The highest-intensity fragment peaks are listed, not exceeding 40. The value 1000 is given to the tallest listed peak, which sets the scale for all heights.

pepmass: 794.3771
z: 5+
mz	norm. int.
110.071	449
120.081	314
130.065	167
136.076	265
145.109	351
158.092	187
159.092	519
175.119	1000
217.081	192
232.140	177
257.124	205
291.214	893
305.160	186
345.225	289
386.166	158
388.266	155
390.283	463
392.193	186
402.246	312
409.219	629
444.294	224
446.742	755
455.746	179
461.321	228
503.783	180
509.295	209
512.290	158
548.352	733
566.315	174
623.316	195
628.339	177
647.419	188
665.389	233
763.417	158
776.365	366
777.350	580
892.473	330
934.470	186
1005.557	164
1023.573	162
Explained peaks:
175.119 → y1+
402.246 → y3+
232.140 → b1+
345.225 → b2+
444.294 → b3+
763.417 → b12++
158.092 → y1-NH3+
110.071 → imm H
136.076 → imm Y
159.092 → imm W
145.109 → tag ion
Peptide candidates:
#1 (+144.10)-SLVLQRPQTWGDC(+57.02)VTWAC(+57.02)HHWHTQYC(+57.02)NNIR (0.60)
#2 anything else (0.40)
Precursor neutral mass: 3966.849 Da

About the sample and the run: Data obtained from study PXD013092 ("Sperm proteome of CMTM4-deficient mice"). Organism: Mus musculus. The protease here was trypsin. The experiment used Q Exactive as its mass spectrometer.